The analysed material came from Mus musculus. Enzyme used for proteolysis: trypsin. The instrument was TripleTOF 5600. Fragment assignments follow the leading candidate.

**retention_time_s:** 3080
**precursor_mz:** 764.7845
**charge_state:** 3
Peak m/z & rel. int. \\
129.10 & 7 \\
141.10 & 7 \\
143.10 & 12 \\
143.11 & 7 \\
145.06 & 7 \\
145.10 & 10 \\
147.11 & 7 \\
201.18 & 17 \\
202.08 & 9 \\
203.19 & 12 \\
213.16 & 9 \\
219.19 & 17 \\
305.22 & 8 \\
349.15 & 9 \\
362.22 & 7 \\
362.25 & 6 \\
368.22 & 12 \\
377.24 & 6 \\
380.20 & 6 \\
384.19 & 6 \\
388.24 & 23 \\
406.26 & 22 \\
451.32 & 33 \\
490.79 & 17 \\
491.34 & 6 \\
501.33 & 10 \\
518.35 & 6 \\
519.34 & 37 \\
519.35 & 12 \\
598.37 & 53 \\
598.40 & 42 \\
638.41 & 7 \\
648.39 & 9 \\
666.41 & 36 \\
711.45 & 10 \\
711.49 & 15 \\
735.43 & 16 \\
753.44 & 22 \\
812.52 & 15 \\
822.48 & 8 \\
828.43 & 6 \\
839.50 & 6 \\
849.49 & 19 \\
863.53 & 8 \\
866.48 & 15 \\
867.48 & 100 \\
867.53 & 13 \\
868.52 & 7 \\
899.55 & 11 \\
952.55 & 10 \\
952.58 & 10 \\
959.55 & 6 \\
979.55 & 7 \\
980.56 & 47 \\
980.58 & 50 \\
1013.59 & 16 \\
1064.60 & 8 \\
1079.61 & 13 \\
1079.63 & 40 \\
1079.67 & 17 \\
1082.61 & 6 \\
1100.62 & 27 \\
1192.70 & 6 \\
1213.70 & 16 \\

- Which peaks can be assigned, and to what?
  SN internal 202.08
FSN internal 349.15
b1 406.26
y1 451.32
a2 491.34
b2-H2O 501.33
b2 519.34
y2 598.40
a3 638.41
b3-H2O 648.39
b3 666.41
b4-H2O 735.43
b4 753.44
y4 812.52
b5-H2O 849.49
b5 867.48
y5 899.55
b6 980.58
y7 1013.59
b7 1079.63
y8-H2O 1082.61
y8 1100.62
y9 1213.70

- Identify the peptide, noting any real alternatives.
  [iTRAQ8plex]-TLFSNIVLSGGSTLFK[iTRAQ8plex] [high]

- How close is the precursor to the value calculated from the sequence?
  The calculated m/z comes out at 764.7856, for an error of -1.5 ppm.

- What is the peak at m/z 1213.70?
  That peak, m/z 1213.70, is y9: the last 9 residues (LSGGSTLFK), charge 1+.

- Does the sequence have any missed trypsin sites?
  Count: 0.